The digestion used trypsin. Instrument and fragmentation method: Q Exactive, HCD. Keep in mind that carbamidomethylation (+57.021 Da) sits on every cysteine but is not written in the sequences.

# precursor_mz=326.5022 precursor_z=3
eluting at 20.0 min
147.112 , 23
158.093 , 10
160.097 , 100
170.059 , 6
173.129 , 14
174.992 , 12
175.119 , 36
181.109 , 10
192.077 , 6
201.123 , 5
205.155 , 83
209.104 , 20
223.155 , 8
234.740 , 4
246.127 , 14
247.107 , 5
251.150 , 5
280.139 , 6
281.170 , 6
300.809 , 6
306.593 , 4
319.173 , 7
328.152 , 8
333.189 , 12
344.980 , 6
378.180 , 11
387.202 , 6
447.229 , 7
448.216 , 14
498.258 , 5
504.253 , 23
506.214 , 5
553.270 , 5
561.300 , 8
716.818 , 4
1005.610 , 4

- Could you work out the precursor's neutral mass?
  976.485 Da, i.e. (m/z − 1.00728) × 3.

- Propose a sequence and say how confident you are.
  AHAHLDTGR
Certainty: near certain

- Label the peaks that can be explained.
  y1 (175.119), b2 (209.104), y4 (448.216), y3 (333.189), a2 (181.109), y1-NH3 (158.093), y5 (561.300), b3 (280.139)

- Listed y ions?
  y1, y3, y4 and y5.